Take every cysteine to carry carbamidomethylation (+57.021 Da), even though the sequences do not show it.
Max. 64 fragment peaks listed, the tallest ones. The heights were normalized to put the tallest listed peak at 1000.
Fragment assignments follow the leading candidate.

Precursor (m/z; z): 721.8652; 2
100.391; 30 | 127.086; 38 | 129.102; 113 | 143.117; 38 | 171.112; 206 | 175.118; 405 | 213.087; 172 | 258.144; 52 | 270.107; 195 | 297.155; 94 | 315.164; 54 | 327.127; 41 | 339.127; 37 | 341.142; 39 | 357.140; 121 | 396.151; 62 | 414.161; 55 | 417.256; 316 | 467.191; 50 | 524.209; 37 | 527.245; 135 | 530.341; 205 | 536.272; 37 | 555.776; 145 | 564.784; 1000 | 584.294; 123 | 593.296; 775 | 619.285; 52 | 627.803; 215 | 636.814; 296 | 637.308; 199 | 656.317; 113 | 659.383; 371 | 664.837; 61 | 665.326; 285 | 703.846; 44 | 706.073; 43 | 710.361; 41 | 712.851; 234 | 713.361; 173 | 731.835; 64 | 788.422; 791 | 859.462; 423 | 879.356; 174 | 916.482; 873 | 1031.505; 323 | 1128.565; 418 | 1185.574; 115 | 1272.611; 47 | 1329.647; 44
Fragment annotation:
143.117 a(2)
171.112 b(2)
175.118 y(1)
213.087 internal-PD
258.144 b(3)
270.107 internal-GPD
297.155 b(4)-H2O
315.164 b(4)
327.127 internal-GPDG
341.142 internal-PDGA
357.140 internal-SGPD
417.256 y(2)
527.245 b(6)
530.341 y(3)
555.776 y(9)-H2O 2+
564.784 y(9) 2+
584.294 y(10)-H2O 2+
593.296 y(10) 2+
627.803 y(11)-H2O 2+
636.814 y(11) 2+
656.317 y(12)-H2O 2+
659.383 y(4)
665.326 y(12) 2+
712.851 precursor-H2O 2+
788.422 y(5)
859.462 y(6)
916.482 y(7)
1031.505 y(8)
1128.565 y(9)
1185.574 y(10)
1272.611 y(11)
1329.647 y(12)
Proposed sequence: LGSGPDGAEEIK[GG]R
Confidence: 0.99
Matched intensity: 87%; Backbone bonds with an ion: 12 of 12; Protein: Ribosomal protein S6 kinase alpha-1 (Rps6ka1, P18653); Position in protein: 294-306; Species: Mus musculus

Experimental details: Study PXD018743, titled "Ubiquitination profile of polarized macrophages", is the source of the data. The sample comes from Mus musculus. Urea lysis, DTT reduction, iodoacetamide alkylation, trypsin digestion, C18 desalting, K-ε-GG antibody enrichment (PTMScan); nanoLC on 30 cm C18 column, Q Exactive Plus data-dependent top 10, positive mode. Conditions of this sample: material: macrophages; treatment: vehicle (PBS); extract: K-ε-GG ubiquitin remnant peptide enrichment. Proteins were digested with trypsin. Fragmented using HCD.